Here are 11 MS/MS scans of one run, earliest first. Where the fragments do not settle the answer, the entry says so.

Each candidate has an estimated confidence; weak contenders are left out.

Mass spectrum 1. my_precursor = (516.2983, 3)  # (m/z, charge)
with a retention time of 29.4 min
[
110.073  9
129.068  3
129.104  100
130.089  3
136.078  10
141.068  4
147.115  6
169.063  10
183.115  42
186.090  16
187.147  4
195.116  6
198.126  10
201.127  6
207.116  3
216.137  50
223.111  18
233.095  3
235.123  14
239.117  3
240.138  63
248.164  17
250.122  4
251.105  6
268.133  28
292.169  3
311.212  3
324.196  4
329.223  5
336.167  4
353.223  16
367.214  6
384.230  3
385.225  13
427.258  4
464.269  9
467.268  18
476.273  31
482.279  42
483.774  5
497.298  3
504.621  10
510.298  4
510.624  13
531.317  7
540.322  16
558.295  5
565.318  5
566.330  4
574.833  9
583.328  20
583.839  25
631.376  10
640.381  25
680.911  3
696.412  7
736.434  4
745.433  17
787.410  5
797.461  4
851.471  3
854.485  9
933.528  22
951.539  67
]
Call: GQ(-17.03)VLSKPGTITPHTK (confidence 40%)
Peak labels:
110.073	immonium H
129.104	y1-18
130.089	y1-17
141.068	a2
147.115	y1
169.063	b2
183.115	internal LS-18
198.126	internal SK-18
201.127	internal LS
216.137	internal SK
235.123	internal PH
239.117	internal HT
240.138	a3
248.164	y2
250.122	b3-18
251.105	b3-17
268.133	b3
292.169	y5^2
311.212	internal LSK-18
324.196	internal Q(-17.03)VL
329.223	internal LSK
367.214	y3-18
384.230	internal KPGT
385.225	y3
427.258	y12^3
464.269	y4-18
467.268	y9-18^2
476.273	y9^2
482.279	y4
510.298	p-18^3
510.624	p-17^3
531.317	y10-18^2
540.322	y10^2
565.318	y5-18
574.833	y11-18^2
583.328	y5
583.839	y11^2
631.376	y12-18^2
640.381	y12^2
680.911	y13-18^2
696.412	y6
736.434	y14-18^2
745.433	y14^2
797.461	y7
851.471	b9
854.485	y8
933.528	y9-18
951.539	y9

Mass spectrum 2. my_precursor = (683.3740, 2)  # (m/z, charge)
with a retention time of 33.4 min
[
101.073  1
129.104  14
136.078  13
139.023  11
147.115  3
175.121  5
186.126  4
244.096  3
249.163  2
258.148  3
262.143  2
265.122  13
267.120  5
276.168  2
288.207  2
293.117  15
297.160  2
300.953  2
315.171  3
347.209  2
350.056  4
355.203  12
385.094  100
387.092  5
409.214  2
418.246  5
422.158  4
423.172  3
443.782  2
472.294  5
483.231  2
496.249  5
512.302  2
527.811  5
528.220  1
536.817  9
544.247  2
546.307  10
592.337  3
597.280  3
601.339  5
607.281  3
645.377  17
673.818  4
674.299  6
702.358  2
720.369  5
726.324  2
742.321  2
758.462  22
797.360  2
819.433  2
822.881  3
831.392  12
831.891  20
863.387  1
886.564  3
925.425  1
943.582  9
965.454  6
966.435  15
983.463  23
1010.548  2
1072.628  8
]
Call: YEEGKLVQAATR selected as M+1 (confidence 99%)
Peak labels:
101.073	immonium Q
136.078	immonium Y
175.121	y1
265.122	a2
276.168	y2
293.117	b2
297.160	internal EGK-18
315.171	internal EGK
347.209	y3
418.246	y4
422.158	b3
443.782	y8^2
472.294	y9^2
527.811	y10-18^2
536.817	y10^2
546.307	y5
592.337	y11-18^2
601.339	y11^2
607.281	b5
645.377	y6
702.358	b6-18
720.369	b6
758.462	y7
819.433	b7
886.564	y8
943.582	y9
1072.628	y10

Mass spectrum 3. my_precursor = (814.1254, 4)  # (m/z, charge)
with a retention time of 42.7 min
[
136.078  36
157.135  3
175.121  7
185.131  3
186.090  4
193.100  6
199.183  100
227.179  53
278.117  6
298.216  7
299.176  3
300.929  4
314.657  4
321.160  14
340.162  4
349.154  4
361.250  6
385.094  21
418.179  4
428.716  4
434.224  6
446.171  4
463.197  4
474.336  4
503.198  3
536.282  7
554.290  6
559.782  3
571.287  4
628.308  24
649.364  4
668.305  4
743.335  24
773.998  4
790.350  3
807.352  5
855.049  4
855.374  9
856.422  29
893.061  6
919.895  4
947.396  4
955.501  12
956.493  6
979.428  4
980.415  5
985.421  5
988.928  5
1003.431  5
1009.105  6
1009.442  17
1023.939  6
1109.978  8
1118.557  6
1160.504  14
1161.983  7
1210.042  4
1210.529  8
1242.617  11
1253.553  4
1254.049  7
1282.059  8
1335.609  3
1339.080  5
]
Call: IIAGGYNGSVTGDAHC(+57.02)VDEGC(+57.02)YVIDGHC(+57.02)VR selected as M+2 (confidence 95%)
Peak labels:
136.078	immonium Y
157.135	internal IA-28
175.121	y1
185.131	internal IA
186.090	internal AGG
199.183	a2
227.179	b2
278.117	internal YN
298.216	b3
299.176	internal IAGG
314.657	y5^2
349.154	internal AGGY
428.716	y7^2
434.224	y3
559.782	y9^2
571.287	y4
628.308	y5
668.305	y11^2
743.335	y6
773.998	y20^3
790.350	y13^2
855.049	y23^3
856.422	y7
893.061	y24^3
919.895	y15^2
955.501	y8
979.428	y16-18^2
985.421	y27^3
1009.105	y28^3
1009.442	y28^3 isotope
1023.939	y17^2
1109.978	y19^2
1118.557	y9
1160.504	y20^2
1210.042	y21^2
1253.553	y22^2
1254.049	y22^2 isotope
1282.059	y23^2
1335.609	y11
1339.080	y24^2

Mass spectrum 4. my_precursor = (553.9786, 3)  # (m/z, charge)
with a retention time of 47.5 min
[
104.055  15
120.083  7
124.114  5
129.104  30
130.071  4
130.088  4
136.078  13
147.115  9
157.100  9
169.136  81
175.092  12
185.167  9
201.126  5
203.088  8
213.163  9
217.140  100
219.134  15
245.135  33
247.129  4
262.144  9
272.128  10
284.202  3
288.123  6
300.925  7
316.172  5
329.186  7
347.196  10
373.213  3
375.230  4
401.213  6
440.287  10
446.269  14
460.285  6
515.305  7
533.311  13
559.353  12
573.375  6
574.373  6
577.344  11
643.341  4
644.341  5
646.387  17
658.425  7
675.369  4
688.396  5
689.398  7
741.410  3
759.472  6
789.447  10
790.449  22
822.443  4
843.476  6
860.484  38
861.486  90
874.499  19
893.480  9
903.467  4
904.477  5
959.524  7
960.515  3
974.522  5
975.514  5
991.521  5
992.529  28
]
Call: GKLFSPAN(+0.98)GEVIAIDK (confidence 85%)
Peak labels:
120.083	immonium F
129.104	y1-18
130.088	y1-17
147.115	y1
262.144	y2
375.230	y3
446.269	y4
515.305	b5-18
533.311	b5
559.353	y5
658.425	y6
959.524	y9

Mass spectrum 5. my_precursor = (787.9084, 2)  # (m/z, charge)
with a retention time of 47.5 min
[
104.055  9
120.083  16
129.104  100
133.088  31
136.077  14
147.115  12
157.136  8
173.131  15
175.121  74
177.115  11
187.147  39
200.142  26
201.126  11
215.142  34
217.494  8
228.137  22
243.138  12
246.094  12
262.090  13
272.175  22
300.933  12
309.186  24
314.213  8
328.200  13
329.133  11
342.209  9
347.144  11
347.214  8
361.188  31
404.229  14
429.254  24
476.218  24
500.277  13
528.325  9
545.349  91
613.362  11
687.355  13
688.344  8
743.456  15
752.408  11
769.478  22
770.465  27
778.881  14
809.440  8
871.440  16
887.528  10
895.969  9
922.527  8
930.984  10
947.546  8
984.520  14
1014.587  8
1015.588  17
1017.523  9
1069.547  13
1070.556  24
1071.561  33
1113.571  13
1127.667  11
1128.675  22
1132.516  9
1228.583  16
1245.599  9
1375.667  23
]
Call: AKFDELTH(+15.99)DLVDR (confidence 70%)
Peak labels:
120.083	immonium F
175.121	y1
200.142	b2
347.214	b3
688.344	y11^2
871.440	y7
984.520	y8
1113.571	y9
1375.667	y11

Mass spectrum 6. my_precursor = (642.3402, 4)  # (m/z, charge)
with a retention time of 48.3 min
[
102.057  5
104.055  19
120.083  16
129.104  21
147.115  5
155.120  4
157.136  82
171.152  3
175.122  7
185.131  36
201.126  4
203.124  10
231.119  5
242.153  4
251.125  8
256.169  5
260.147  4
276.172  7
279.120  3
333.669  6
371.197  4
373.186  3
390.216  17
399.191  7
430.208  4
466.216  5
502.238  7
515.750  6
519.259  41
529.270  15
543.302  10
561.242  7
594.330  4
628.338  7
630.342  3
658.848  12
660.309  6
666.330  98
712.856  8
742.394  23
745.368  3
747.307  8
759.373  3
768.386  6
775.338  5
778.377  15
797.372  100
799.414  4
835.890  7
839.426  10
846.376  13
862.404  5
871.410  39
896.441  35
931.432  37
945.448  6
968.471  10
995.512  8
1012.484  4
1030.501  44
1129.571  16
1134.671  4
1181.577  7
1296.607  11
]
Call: FKKPTEEVVEEPAIEASEEYLK selected as M+1 (confidence 85%)
Peak labels:
102.057	immonium E
120.083	immonium F
129.104	y1-18
147.115	y1
276.172	b2
594.330	b10^2
658.848	b11^2
745.368	y13-18^2
768.386	y6
839.426	y7
968.471	y8

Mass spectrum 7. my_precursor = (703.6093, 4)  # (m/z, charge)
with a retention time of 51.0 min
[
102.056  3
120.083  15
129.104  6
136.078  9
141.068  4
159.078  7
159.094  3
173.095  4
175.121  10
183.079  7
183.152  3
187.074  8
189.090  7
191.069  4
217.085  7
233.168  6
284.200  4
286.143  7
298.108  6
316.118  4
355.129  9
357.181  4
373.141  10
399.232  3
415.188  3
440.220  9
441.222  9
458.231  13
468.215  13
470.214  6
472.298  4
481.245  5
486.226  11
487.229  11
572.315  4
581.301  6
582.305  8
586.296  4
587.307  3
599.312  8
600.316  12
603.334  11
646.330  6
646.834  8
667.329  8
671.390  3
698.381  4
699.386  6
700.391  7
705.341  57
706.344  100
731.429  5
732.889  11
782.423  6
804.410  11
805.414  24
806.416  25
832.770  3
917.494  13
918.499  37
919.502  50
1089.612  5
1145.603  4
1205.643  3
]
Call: GEETNRVQGFEVGADDYIVKPFSPR selected as M+1 (confidence 85%)
Peak labels:
102.056	immonium E
120.083	immonium F
136.078	immonium Y
159.078	a2
175.121	y1
187.074	b2
298.108	b3-18
316.118	b3
472.298	y8^2
603.334	y5
731.429	y6
732.889	y13^2
782.423	y14^2

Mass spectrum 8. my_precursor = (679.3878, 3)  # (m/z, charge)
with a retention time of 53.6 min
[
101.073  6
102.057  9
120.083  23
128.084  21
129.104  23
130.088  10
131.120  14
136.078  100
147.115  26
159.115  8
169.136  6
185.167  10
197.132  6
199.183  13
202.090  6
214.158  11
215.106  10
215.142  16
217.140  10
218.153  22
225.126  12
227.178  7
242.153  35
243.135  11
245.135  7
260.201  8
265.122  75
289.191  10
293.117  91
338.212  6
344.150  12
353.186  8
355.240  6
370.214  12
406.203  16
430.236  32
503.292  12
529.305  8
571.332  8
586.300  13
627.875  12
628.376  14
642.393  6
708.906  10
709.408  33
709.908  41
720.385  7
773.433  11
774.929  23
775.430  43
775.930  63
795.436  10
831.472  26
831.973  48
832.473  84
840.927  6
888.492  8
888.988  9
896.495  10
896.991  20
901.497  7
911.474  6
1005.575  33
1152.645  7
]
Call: IQQLIASEFPIYDKELK selected as M+1 (confidence 99%)
Peak labels:
101.073	immonium Q
102.057	immonium E
120.083	immonium F
129.104	y1-18
130.088	y1-17
136.078	immonium Y
147.115	y1
214.158	a2
225.126	b2-17
242.153	b2
260.201	y2
353.186	b3-17
355.240	internal QLI
370.214	b3
503.292	y8^2
720.385	y12^2
795.436	y6
888.492	y15-18^2
888.988	y15-17^2
1005.575	y8
1152.645	y9

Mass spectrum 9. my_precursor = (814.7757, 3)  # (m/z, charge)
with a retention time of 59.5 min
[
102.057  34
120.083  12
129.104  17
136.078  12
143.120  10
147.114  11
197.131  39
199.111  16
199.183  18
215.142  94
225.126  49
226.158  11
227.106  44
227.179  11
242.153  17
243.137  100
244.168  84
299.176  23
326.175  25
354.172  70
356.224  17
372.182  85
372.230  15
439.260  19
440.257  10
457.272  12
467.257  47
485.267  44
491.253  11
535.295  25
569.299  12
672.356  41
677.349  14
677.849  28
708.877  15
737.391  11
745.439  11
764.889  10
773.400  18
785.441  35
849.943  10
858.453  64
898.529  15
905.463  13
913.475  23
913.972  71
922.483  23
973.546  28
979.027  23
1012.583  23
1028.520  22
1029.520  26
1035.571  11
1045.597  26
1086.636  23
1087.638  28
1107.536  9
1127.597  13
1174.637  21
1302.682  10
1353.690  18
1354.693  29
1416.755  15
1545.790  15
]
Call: ELELIQGIENQEFILHYQPK selected as M+1 (confidence 99%)
Peak labels:
102.057	a1
120.083	immonium F
129.104	y1-18
136.078	immonium Y
147.114	y1
199.183	internal LI-28
215.142	a2
225.126	b2-18
226.158	y2-18
227.179	internal LI
242.153	internal IQ
243.137	b2
244.168	y2
299.176	internal IQG
354.172	b3-18
356.224	internal LEL
372.182	b3
372.230	y3
457.272	a4
467.257	b4-18
485.267	b4
535.295	y4
672.356	y5
708.877	y11^2
764.889	y12-17^2
773.400	y12^2
785.441	y6
849.943	y14-17^2
858.453	y14^2
898.529	y7
913.475	y15-18^2
913.972	y15-17^2
922.483	y15^2
979.027	y16^2
1035.571	y17^2
1045.597	y8
1174.637	y9
1416.755	y11
1545.790	y12

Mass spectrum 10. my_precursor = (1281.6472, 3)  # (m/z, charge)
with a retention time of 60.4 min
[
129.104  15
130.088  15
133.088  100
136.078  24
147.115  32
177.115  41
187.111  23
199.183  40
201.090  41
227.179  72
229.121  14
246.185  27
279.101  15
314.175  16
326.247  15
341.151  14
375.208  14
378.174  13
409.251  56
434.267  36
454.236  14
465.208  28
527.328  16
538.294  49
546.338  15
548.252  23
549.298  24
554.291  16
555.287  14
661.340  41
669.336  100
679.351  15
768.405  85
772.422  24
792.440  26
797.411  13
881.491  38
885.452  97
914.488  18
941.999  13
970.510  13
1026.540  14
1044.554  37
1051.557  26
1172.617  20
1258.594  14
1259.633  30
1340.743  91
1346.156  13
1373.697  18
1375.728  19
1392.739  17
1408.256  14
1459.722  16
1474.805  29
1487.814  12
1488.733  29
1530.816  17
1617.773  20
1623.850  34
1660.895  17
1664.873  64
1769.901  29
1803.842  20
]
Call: EALSATELVHPNIVSVYDVGEEDNSQYIVMEYVK selected as M+2 (confidence 99%)
Peak labels:
129.104	y1-18
130.088	y1-17
136.078	immonium Y
147.115	y1
187.111	internal VS
201.090	b2
246.185	y2
279.101	internal YD
314.175	b3
378.174	internal VYD
409.251	y3
454.236	b5-18
465.208	internal SVYD
538.294	y4
555.287	b6-18
669.336	y5
768.405	y6
772.422	b15-18^2
797.411	b8-18
881.491	y7
914.488	b9
1026.540	y8-18
1044.554	y8
1051.557	b10
1172.617	y9
1373.697	y11
1375.728	b13
1474.805	b14
1488.733	y12
1617.773	y13
1803.842	y15

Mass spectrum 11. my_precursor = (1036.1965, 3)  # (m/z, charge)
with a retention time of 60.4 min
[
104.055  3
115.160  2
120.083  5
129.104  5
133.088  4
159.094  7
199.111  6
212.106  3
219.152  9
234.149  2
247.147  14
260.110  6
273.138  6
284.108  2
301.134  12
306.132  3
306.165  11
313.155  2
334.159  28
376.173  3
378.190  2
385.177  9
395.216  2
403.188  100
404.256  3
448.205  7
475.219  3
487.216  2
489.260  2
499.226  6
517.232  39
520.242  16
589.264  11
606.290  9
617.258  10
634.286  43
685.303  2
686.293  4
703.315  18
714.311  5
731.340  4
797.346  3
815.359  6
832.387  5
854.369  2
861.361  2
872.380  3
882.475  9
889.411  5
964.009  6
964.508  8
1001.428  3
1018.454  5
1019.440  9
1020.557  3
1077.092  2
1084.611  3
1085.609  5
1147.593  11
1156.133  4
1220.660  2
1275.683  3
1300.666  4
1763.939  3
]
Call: VFMQC(+57.02)EGTLLYPMFIKPANMGSSVGISK selected as M+1 (confidence 90%)
Peak labels:
104.055	immonium M
120.083	immonium F
129.104	y1-18
219.152	a2
234.149	y2
247.147	b2
378.190	b3
404.256	y4
882.475	y17^2
964.009	y18^2
964.508	y18^2 isotope
1020.557	y19^2
1077.092	y20^2
1147.593	y12
1156.133	y22^2
1220.660	y23^2
1275.683	y13
1300.666	y24^2
1763.939	y17

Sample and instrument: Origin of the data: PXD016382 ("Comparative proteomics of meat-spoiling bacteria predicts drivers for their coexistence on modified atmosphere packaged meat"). Sample details: material: bacterial cells; medium: meat simulation medium; time: exponential growth phase. The protease here was trypsin. These are HCD spectra acquired on Q Exactive HF-X.